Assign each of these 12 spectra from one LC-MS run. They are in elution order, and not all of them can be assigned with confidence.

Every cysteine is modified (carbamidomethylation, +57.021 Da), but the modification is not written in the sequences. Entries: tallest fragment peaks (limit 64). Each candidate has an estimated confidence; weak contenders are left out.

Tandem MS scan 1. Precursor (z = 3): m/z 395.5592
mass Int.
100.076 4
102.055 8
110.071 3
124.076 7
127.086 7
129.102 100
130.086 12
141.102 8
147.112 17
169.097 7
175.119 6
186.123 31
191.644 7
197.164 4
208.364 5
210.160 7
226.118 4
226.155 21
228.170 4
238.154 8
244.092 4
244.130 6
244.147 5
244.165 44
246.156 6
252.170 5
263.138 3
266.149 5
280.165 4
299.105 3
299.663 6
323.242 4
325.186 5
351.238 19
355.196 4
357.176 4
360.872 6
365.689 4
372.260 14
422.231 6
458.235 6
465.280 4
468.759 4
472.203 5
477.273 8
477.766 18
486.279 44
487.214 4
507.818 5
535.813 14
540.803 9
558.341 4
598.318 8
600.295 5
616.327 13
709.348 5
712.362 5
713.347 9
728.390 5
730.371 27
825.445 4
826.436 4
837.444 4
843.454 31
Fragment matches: 147.112 [y1+]; 244.165 [y2+]; 372.260 [y3+]; 244.147 [y4++]; 616.327 [y5+]; 730.371 [y6+]; 365.689 [y6++]; 843.454 [y7+]; 422.231 [y7++]; 486.279 [y8++]; 535.813 [y9++]; 129.102 [y1-H2O+]; 130.086 [y1-NH3+]; 226.155 [y2-H2O+]; 598.318 [y5-H2O+]; 299.663 [y5-H2O++]; 712.362 [y6-H2O+]; 713.347 [y6-NH3+]; 357.176 [y6-NH3++]; 825.445 [y7-H2O+]; 826.436 [y7-NH3+]; 477.273 [y8-H2O++]; 477.766 [y8-NH3++]; 325.186 [b3-NH3+]; 186.123 [a2+]; 228.170 [int VK]; 244.092 [int NE]; 244.130 [int DK]; 472.203 [int LNED]; 487.214 [int NEDK]; 102.055 [immonium E]
Candidate sequences:
  NVKLNEDKPK - confident, 99%
Backbone bonds with an ion: 9 of 9

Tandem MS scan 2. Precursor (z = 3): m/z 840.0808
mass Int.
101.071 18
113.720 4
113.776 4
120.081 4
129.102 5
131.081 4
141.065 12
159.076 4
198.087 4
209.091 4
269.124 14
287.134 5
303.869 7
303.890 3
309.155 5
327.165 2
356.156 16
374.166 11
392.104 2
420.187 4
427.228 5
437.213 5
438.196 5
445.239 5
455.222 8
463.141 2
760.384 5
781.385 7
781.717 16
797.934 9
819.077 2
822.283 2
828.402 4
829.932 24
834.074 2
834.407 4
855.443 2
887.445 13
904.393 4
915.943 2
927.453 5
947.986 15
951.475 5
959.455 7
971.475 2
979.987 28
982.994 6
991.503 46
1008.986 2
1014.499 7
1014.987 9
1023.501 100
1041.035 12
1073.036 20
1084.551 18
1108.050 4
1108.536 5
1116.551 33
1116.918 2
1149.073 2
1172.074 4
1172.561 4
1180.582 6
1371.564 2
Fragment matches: 829.932 [y15++]; 887.445 [y16++]; 951.475 [y17++]; 979.987 [y18++]; 1023.501 [y19++]; 1073.036 [y20++]; 1116.551 [y21++]; 1180.582 [y22++]; 159.076 [b2+]; 287.134 [b3+]; 374.166 [b4+]; 129.102 [y1-H2O+]; 797.934 [y15-CH4SO++]; 855.443 [y16-CH4SO++]; 947.986 [y18-CH4SO++]; 971.475 [y18-NH3++]; 991.503 [y19-CH4SO++]; 1014.499 [y19-H2O++]; 1014.987 [y19-NH3++]; 1041.035 [y20-CH4SO++]; 1084.551 [y21-CH4SO++]; 1172.074 [y22-NH3++]; 141.065 [b2-H2O+]; 269.124 [b3-H2O+]; 356.156 [b4-H2O+]; 455.222 [b5-H2O+]; 131.081 [a2+]; 834.074 [parent-H2O+++]; 834.407 [parent-NH3+++]; 101.071 [immonium Q]
Candidate sequences:
  GTQSVSGQDGSSQRPTPTRIPM(+15.99)SK - fairly confident, 90%
Backbone bonds with an ion: 8 of 23

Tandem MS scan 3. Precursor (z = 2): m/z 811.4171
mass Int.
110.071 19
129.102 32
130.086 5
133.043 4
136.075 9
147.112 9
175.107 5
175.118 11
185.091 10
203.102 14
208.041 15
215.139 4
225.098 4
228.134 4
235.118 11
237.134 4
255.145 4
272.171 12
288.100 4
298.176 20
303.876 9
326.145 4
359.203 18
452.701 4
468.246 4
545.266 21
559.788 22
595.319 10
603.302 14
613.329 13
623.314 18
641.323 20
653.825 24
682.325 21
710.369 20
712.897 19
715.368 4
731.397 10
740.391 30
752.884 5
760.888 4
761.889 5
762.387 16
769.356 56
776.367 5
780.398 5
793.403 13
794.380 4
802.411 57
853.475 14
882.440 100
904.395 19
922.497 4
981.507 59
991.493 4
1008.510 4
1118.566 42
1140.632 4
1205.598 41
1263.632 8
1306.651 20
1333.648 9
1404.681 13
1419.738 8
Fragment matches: 175.118 [y1+]; 272.171 [y2+]; 359.203 [y3+]; 545.266 [y5+]; 682.325 [y6+]; 769.356 [y7+]; 882.440 [y8+]; 981.507 [y9+]; 1118.566 [y10+]; 559.788 [y10++]; 1205.598 [y11+]; 603.302 [y11++]; 1306.651 [y12+]; 653.825 [y12++]; 1419.738 [y13+]; 710.369 [y13++]; 760.888 [y14++]; 203.102 [b2+]; 641.323 [b6+]; 740.391 [b7+]; 853.475 [b8+]; 1263.632 [b12+]; 255.145 [y2-NH3+]; 185.091 [b2-H2O+]; 298.176 [b3-H2O+]; 623.314 [b6-H2O+]; 922.497 [b9-H2O+]; 175.107 [a2+]; 613.329 [a6+]; 802.411 [parent-H2O++]; 215.139 [int TL]; 225.098 [int SH]; 237.134 [int HV]; 326.145 [int TSH]; 110.071 [immonium H]
Candidate sequences:
  TTLTSHVLSHGESPR - confident, 99%
Backbone bonds with an ion: 13 of 14

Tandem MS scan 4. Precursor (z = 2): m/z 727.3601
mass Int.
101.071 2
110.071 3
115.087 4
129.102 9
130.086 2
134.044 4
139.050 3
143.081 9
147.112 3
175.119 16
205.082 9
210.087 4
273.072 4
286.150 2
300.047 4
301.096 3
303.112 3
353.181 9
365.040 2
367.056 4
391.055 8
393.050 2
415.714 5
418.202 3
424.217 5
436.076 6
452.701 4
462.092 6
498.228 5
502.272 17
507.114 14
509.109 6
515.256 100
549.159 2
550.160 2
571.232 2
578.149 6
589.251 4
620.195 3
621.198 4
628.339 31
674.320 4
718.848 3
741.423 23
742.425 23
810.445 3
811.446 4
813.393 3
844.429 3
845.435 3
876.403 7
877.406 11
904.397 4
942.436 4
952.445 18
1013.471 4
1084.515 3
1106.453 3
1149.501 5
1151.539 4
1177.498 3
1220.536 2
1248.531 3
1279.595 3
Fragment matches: 175.119 [y1+]; 502.272 [y4+]; 674.320 [y6+]; 415.714 [y7++]; 353.181 [b3+]; 424.217 [b4+]; 952.445 [b9+]; 1151.539 [b11+]; 1279.595 [b12+]; 286.150 [y2-NH3+]; 813.393 [y7-NH3+]; 942.436 [y8-NH3+]; 1013.471 [y9-NH3+]; 1084.515 [y10-NH3+]; 718.848 [parent-NH3++]; 101.071 [immonium Q]
Candidate sequences:
  (-17.03)-QLQAAERGDAQQR - confident, 99%
Backbone bonds with an ion: 7 of 12

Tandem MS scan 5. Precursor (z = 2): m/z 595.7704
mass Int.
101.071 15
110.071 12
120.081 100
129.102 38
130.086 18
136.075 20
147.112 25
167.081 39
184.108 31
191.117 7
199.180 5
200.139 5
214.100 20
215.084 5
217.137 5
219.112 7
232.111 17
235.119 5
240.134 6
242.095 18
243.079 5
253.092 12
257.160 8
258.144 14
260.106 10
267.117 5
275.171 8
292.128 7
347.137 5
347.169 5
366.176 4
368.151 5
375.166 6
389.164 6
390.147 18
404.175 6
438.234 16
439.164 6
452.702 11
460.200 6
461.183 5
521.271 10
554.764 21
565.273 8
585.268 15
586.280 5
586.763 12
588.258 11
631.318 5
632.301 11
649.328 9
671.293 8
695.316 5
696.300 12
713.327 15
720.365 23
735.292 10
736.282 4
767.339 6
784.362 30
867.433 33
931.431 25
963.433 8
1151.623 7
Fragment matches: 147.112 [y1+]; 275.171 [y2+]; 438.234 [y3+]; 585.268 [y4+]; 713.327 [y5+]; 784.362 [y6+]; 931.431 [y7+]; 260.106 [b2+]; 129.102 [y1-H2O+]; 130.086 [y1-NH3+]; 257.160 [y2-H2O+]; 258.144 [y2-NH3+]; 521.271 [y4-CH4SO+]; 649.328 [y5-CH4SO+]; 696.300 [y5-NH3+]; 720.365 [y6-CH4SO+]; 767.339 [y6-NH3+]; 867.433 [y7-CH4SO+]; 242.095 [b2-H2O+]; 243.079 [b2-NH3+]; 389.164 [b3-H2O+]; 390.147 [b3-NH3+]; 460.200 [b4-H2O+]; 461.183 [b4-NH3+]; 588.258 [b5-H2O+]; 735.292 [b6-H2O+]; 736.282 [b6-NH3+]; 101.071 [a1+]; 232.111 [a2+]; 586.763 [parent-H2O++]; 191.117 [int FA-CO]; 219.112 [int FA]; 292.128 [int YQ]; 347.137 [int AQM(+15.99)]; 347.169 [int FAQ]; 439.164 [int QM(+15.99)Y]; 120.081 [immonium F]; 136.075 [immonium Y]
Candidate sequences:
  QMFAQM(+15.99)YQK - confident, 99%
Backbone bonds with an ion: 7 of 8

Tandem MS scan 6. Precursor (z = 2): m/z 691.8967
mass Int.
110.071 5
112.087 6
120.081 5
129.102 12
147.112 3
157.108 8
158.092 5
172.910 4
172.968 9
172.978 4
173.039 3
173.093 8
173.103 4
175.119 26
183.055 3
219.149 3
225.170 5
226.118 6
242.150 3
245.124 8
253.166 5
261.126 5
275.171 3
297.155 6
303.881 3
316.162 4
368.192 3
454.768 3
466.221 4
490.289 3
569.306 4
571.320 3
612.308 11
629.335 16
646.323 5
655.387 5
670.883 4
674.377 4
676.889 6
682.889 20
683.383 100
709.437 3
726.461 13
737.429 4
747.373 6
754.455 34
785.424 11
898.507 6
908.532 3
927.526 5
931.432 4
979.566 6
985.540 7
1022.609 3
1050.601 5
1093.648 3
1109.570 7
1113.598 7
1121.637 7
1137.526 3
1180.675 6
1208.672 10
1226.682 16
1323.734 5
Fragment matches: 175.119 [y1+]; 629.335 [y7+]; 785.424 [y9+]; 898.507 [y10+]; 985.540 [y11+]; 1113.598 [y12+]; 1226.682 [y13+]; 655.387 [b6+]; 754.455 [b7+]; 908.532 [b9+]; 454.768 [b9++]; 979.566 [b10+]; 490.289 [b10++]; 1050.601 [b11+]; 1121.637 [b12+]; 1208.672 [b13+]; 157.108 [y1-H2O+]; 158.092 [y1-NH3+]; 245.124 [y2-NH3+]; 316.162 [y3-NH3+]; 612.308 [y7-NH3+]; 253.166 [b2-NH3+]; 737.429 [b7-NH3+]; 726.461 [a7+]; 1022.609 [a11+]; 1093.648 [a12+]; 1180.675 [a13+]; 682.889 [parent-H2O++]; 683.383 [parent-NH3++]; 226.118 [int PGA]; 242.150 [int LQ]; 297.155 [int PGAA]; 368.192 [int PGAAA]; 112.087 [immonium R-NH3]
Candidate sequences:
  RLQSLGVPGAAASR - confident, 99%
Backbone bonds with an ion: 12 of 13

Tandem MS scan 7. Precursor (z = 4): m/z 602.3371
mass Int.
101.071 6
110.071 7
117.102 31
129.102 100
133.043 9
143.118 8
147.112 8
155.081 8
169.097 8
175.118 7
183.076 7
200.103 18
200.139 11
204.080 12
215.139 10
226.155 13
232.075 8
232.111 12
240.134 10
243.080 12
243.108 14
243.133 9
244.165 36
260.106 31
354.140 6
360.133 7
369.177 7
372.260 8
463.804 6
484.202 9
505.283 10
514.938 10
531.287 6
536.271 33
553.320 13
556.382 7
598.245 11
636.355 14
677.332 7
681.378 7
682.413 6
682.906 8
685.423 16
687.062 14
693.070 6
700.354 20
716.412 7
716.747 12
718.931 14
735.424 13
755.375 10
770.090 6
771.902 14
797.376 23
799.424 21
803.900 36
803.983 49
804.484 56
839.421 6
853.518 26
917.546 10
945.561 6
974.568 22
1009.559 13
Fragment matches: 147.112 [y1+]; 244.165 [y2+]; 372.260 [y3+]; 556.382 [y5+]; 685.423 [y6+]; 463.804 [y8++]; 718.931 [y13++]; 803.983 [y15++]; 853.518 [y16++]; 917.546 [y17++]; 974.568 [y18++]; 716.412 [y20+++]; 260.106 [b2+]; 129.102 [y1-H2O+]; 226.155 [y2-H2O+]; 232.111 [a2+]; 360.133 [int CAQ]; 101.071 [immonium Q]; 133.043 [immonium C(cam)]; 716.747 [y20+++ iso1]; 804.484 [y15++ iso1]
Candidate sequences:
  VCAQNQVGIGRPAELKEAIKPK - confident, 99%
Backbone bonds with an ion: 12 of 21

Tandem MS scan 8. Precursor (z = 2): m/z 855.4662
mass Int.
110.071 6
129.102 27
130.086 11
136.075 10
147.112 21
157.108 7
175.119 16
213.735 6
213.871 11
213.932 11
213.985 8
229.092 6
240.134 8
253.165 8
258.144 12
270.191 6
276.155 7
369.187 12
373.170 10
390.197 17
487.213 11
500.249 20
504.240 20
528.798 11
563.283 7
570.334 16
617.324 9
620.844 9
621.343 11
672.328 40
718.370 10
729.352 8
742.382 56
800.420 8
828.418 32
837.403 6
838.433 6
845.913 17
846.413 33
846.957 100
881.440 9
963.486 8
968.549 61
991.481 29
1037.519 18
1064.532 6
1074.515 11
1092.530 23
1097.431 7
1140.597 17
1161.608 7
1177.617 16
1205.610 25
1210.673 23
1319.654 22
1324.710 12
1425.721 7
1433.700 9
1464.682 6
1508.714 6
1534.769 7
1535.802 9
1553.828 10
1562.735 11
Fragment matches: 175.119 [y1+]; 742.382 [y6+]; 1140.597 [y10+]; 1425.721 [y13+]; 1553.828 [y14+]; 570.334 [b5+]; 968.549 [b9+]; 1210.673 [b11+]; 1324.710 [b12+]; 1535.802 [b14+]; 157.108 [y1-H2O+]; 369.187 [y3-NH3+]; 846.957 [parent-NH3++]
Candidate sequences:
  RKGVEGLIDIENPNR - confident, 99%
Backbone bonds with an ion: 7 of 14
Looks chimeric with: LRTEGDGVYTLNNEK [z=2] - 147.112 [y1+]; 270.191 [b2+]; 276.155 [y2+]; 390.197 [y3+]; 504.240 [y4+]; 617.324 [y5+]; 672.328 [b6+]; 718.370 [y6+]; 729.352 [b7+]; 828.418 [b8+]; 991.481 [b9+]; 1037.519 [y9+]; 1092.530 [b10+]; 1205.610 [b11+]; 1319.654 [b12+]; 1433.700 [b13+]; 1562.735 [b14+]

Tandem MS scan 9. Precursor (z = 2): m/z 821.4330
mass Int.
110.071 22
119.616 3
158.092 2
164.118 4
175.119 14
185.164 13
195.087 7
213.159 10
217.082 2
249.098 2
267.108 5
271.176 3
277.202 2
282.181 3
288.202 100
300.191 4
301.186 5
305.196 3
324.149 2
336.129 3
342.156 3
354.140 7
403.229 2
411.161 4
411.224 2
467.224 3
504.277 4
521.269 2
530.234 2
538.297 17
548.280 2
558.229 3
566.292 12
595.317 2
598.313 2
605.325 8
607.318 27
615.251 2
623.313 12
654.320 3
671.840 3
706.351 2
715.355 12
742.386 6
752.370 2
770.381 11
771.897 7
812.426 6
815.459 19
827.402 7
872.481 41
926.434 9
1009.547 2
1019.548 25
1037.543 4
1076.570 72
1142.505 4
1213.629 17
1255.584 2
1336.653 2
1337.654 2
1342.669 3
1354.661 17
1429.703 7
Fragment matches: 175.119 [y1+]; 288.202 [y2+]; 403.229 [y3+]; 504.277 [y4+]; 605.325 [y5+]; 815.459 [y7+]; 872.481 [y8+]; 1019.548 [y9+]; 1076.570 [y10+]; 1213.629 [y11+]; 607.318 [y11++]; 1342.669 [y12+]; 671.840 [y12++]; 1429.703 [y13+]; 715.355 [y13++]; 771.897 [y14++]; 213.159 [b2+]; 300.191 [b3+]; 566.292 [b5+]; 623.313 [b6+]; 770.381 [b7+]; 827.402 [b8+]; 1037.543 [b10+]; 1354.661 [b13+]; 158.092 [y1-NH3+]; 271.176 [y2-NH3+]; 598.313 [y11-H2O++]; 706.351 [y13-H2O++]; 282.181 [b3-H2O+]; 411.224 [b4-H2O+]; 548.280 [b5-H2O+]; 752.370 [b7-H2O+]; 1336.653 [b13-H2O+]; 185.164 [a2+]; 538.297 [a5+]; 595.317 [a6+]; 742.386 [a7+]; 1009.547 [a10+]; 812.426 [parent-H2O++]; 195.087 [int HG]; 217.082 [int SE]; 249.098 [int EH-H2O]; 267.108 [int EH]; 336.129 [int SEH-H2O]; 342.156 [int HGF]; 354.140 [int SEH]; 411.161 [int SEHG]; 467.224 [int LSEH]; 110.071 [immonium H]; 1337.654 [b13-H2O+ iso1]
Candidate sequences:
  VLSEHGFGPITTDIR - confident, 99%
Backbone bonds with an ion: 13 of 14

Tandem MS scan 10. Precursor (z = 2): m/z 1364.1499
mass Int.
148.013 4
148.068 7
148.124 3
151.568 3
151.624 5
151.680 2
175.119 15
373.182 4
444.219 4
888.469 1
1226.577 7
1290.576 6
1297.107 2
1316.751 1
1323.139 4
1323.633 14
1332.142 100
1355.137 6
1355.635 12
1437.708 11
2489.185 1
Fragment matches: 175.119 [y1+]; 1290.576 [y10+]; 373.182 [b3+]; 444.219 [b4+]; 888.469 [b8+]; 1437.708 [b13+]; 1226.577 [y10-CH4SO+]; 1332.142 [parent-CH4SO++]; 1355.137 [parent-H2O++]; 1355.635 [parent-NH3++]
Candidate sequences:
  RSEAPPHIFSISDNAYQYM(+15.99)LTDR - tentative, 60%

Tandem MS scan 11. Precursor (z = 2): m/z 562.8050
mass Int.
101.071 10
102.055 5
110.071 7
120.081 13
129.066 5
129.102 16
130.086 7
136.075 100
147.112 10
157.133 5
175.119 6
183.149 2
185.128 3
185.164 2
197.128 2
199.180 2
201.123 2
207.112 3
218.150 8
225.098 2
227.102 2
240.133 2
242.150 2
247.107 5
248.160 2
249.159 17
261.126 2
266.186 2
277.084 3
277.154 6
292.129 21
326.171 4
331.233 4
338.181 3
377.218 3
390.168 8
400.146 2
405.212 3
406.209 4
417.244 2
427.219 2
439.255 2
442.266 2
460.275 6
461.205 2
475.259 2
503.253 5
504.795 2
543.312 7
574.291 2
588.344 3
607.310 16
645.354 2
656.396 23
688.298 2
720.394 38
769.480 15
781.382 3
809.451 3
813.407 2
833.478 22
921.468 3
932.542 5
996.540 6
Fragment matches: 147.112 [y1+]; 218.150 [y2+]; 331.233 [y3+]; 460.275 [y4+]; 607.310 [y5+]; 720.394 [y6+]; 833.478 [y7+]; 417.244 [y7++]; 996.540 [y8+]; 129.066 [b2+]; 292.129 [b3+]; 405.212 [b4+]; 129.102 [y1-H2O+]; 130.086 [y1-NH3+]; 201.123 [y2-NH3+]; 442.266 [y4-H2O+]; 543.312 [y5-CH4SO+]; 656.396 [y6-CH4SO+]; 769.480 [y7-CH4SO+]; 932.542 [y8-CH4SO+]; 101.071 [a2+]; 377.218 [a4+]; 157.133 [int LA-CO]; 185.128 [int LA]; 249.159 [int YL-CO]; 261.126 [int LM(+15.99)]; 277.084 [int M(+15.99)E]; 277.154 [int YL]; 390.168 [int LM(+15.99)E]; 461.205 [int M(+15.99)ELA]; 503.253 [int LLM(+15.99)E]; 102.055 [immonium E]; 136.075 [immonium Y]
Candidate sequences:
  GAYLLM(+15.99)ELAK - confident, 99%
Backbone bonds with an ion: 8 of 9

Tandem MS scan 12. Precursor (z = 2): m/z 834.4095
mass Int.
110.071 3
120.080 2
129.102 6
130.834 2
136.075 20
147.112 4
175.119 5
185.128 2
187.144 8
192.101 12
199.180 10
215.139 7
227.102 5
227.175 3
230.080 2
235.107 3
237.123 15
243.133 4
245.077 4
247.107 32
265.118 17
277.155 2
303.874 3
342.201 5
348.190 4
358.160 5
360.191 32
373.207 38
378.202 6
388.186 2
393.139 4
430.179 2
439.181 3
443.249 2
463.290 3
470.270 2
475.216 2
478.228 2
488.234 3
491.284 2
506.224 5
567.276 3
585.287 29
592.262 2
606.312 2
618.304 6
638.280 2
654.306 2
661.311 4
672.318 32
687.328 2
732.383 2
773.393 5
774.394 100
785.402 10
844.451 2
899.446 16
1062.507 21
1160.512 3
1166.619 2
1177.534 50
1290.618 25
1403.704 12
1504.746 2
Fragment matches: 147.112 [y1+]; 373.207 [y3+]; 488.234 [y4+]; 585.287 [y5+]; 672.318 [y6+]; 785.402 [y7+]; 899.446 [y8+]; 1062.507 [y9+]; 1177.534 [y10+]; 1290.618 [y11+]; 1403.704 [y12+]; 1504.746 [y13+]; 265.118 [b2+]; 378.202 [b3+]; 491.284 [b4+]; 606.312 [b5+]; 129.102 [y1-H2O+]; 567.276 [y5-H2O+]; 654.306 [y6-H2O+]; 1160.512 [y10-NH3+]; 247.107 [b2-H2O+]; 360.191 [b3-H2O+]; 237.123 [a2+]; 463.290 [a4+]; 187.144 [int TL-CO]; 199.180 [int LI-CO]; 215.139 [int TL]; 227.102 [int PE]; 227.175 [int LI]; 342.201 [int LID]; 393.139 [int DYN]; 439.181 [int PDPE]; 443.249 [int TLID]; 478.228 [int YNIS]; 506.224 [int IDYN]; 136.075 [immonium Y]
Candidate sequences:
  YTLIDYNISPDPEK - confident, 99%
Backbone bonds with an ion: 12 of 13

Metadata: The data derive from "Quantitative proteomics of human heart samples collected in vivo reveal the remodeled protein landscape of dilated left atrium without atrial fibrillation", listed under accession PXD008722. The material is from Homo sapiens. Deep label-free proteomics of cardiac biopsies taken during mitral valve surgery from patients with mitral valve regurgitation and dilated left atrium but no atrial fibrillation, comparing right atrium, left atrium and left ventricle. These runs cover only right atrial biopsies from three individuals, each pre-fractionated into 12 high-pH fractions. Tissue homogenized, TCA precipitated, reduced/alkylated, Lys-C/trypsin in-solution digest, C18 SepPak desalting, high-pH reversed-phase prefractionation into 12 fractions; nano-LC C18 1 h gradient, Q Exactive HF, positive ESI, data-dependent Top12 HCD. Cleavage enzyme: trypsin. Fragmentation type: HCD.